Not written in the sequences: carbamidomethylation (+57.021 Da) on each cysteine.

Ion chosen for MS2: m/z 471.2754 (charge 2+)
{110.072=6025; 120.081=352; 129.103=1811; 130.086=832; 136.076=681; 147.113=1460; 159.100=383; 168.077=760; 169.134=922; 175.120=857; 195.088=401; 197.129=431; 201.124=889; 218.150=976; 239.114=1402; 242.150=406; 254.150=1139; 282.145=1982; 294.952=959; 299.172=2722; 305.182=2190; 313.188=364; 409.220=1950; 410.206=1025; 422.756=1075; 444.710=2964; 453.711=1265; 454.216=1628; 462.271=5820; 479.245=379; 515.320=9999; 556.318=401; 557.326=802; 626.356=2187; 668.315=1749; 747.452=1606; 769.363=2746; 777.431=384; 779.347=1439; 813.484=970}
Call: QGLQPLSAK - high
Modifications: none
Molecular formula: C41H72N12O13
Calculated monoisotopic mass: 940.5342 Da
Mass error: +2.2 ppm
Matched intensity: 55%
Backbone bonds with an ion: 6 of 8
Annotated peaks: y(1)+ = 147.113; y(2)+ = 218.150; y(3)+ = 305.182; y(5)+ = 515.320; y(8)+ = 813.484; b(3)+ = 299.172; y(1)-H2O+ = 129.103; y(1)-NH3+ = 130.086; y(2)-NH3+ = 201.124; y(6)-NH3+ = 626.356; y(6)-H2O++ = 313.188; b(2)-H2O+ = 168.077; b(3)-NH3+ = 282.145; b(4)-H2O+ = 409.220; b(4)-NH3+ = 410.206; b(8)-H2O+ = 777.431; parent-H2O++ = 462.271; int LQ = 242.150

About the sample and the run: Biological source: Homo sapiens. Frag. method: HCD.